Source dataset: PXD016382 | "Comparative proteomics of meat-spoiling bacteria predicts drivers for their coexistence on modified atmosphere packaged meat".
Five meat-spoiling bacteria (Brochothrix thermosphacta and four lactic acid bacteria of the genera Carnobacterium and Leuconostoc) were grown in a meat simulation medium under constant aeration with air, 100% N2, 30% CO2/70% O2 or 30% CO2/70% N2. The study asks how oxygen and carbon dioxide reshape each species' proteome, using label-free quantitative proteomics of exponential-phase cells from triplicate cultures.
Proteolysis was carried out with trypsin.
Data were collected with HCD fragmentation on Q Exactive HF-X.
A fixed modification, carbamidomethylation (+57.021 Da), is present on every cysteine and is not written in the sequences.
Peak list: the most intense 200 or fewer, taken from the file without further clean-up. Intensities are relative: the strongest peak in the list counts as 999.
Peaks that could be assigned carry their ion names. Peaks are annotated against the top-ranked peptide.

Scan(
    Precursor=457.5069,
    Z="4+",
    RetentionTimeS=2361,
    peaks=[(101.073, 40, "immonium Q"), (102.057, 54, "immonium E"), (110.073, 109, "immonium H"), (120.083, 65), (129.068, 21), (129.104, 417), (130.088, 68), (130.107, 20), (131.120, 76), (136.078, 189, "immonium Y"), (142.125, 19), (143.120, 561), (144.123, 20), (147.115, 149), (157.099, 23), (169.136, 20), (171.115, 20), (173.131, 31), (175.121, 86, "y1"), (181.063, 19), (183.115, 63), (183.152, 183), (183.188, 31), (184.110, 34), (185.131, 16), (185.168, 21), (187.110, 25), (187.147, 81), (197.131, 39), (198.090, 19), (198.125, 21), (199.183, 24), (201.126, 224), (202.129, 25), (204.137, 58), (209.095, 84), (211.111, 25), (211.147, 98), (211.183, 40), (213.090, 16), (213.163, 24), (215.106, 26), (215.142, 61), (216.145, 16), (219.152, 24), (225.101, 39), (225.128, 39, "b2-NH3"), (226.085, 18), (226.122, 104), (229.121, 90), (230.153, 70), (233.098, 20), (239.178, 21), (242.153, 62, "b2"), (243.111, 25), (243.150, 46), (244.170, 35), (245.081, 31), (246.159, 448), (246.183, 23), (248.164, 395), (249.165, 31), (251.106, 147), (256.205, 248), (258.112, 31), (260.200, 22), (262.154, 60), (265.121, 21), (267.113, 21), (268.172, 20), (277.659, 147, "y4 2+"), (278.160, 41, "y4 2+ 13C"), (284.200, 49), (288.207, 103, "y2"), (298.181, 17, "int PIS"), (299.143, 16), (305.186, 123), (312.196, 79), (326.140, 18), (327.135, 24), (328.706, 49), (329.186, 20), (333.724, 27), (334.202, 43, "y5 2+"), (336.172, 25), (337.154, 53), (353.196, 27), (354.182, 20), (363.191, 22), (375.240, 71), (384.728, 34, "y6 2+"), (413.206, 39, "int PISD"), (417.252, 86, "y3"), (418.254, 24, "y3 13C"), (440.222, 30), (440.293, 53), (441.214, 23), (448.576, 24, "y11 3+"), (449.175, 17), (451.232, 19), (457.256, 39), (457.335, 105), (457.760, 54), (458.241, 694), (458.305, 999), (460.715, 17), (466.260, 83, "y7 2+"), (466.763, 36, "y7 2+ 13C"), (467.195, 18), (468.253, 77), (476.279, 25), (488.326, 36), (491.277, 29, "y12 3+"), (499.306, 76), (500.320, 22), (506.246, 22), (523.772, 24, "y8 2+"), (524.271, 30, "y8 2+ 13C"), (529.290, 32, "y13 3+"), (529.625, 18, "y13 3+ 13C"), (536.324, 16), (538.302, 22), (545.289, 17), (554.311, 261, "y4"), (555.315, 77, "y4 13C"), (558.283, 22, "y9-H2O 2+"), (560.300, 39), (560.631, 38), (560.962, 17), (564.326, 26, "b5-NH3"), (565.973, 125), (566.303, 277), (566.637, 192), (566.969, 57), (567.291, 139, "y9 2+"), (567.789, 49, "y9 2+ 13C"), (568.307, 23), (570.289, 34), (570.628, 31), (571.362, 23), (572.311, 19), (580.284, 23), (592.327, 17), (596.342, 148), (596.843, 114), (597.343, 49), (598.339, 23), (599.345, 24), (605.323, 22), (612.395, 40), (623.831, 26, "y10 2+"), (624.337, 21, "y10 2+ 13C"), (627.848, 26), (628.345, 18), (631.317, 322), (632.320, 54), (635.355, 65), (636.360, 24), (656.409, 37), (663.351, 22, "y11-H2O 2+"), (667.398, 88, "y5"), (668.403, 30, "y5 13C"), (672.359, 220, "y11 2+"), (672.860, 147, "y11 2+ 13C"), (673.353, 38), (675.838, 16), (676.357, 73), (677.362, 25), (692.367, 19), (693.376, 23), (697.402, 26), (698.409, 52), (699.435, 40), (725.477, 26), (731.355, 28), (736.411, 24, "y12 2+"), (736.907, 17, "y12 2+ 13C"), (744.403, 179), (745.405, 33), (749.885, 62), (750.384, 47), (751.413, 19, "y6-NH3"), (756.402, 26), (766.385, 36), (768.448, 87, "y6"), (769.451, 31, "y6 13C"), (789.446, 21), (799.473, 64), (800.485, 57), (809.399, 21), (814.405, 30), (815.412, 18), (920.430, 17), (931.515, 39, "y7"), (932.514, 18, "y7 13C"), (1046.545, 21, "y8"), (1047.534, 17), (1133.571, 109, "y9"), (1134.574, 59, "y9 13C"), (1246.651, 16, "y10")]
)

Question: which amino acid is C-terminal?
Residue: arginine (R).

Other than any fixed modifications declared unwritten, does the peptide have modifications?
None to report.

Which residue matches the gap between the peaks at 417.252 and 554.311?
Taking the difference yields 137.059, in agreement with histidine (H), residue mass 137.059.

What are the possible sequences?
IQNKPISDYTIHELR
Probability: 0.99

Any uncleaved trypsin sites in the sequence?
None present.

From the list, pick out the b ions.
b2.

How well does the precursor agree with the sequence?
The error is +16.3 ppm relative to the theoretical m/z of 457.4994.

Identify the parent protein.
ABC-type quaternary amine transporter (CKN69_05370, A0A7Z8CZT2, Carnobacterium divergens), residues 61 to 75 (not unique: other genes encoding it, 1).